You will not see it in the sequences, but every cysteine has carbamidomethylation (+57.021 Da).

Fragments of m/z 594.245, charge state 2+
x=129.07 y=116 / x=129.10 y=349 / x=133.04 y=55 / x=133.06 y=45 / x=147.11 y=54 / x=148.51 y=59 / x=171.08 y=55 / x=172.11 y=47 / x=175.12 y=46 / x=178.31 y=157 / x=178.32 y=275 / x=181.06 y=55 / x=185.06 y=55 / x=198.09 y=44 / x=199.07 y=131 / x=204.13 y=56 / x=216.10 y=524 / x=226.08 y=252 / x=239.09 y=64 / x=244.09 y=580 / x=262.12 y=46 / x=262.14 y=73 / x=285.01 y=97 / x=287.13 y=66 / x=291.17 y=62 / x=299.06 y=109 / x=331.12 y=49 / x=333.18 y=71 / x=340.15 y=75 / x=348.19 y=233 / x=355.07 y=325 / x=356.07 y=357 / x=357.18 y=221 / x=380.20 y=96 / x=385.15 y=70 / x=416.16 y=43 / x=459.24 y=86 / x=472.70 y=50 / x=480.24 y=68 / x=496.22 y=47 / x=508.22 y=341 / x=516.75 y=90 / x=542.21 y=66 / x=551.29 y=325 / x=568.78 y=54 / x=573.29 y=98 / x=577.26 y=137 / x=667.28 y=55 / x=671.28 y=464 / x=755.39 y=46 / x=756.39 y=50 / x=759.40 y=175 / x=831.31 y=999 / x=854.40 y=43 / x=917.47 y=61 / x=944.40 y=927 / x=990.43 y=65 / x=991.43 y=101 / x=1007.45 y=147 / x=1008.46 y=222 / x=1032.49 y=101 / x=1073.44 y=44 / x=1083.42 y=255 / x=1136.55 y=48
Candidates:
1. NELCYCGSGK - 99%
Mods: only the fixed ones | Formula: C47H74N14O18S2 | Calculated monoisotopic mass: 1186.4747 Da | Share of listed intensity explained: 52% | Backbone bonds with an ion: 9 of 9 | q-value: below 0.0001 | Observed mass: 1186.475 Da | Order not shown by the fragments: none
Peak identities:
831.31: y7
944.40: y8
244.09: b2
216.10: a2
671.28: y6
129.10: y1-H2O
508.22: y5
226.08: b2-H2O
348.19: y4
357.18: b3
340.15: b3-NH3
291.17: y3
204.13: y2
133.04: C(cam) immonium
147.11: y1
472.70: y8 2+
1073.44: y9
416.16: y7 2+

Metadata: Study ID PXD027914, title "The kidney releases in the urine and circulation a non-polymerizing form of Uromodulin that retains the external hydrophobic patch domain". Experimental condition: organism: Homo sapiens; method: Orbitrap Fusion Lumos, trypsin digest, EThcD. Proteins were subjected to digestion with trypsin. Fragmented by HCD.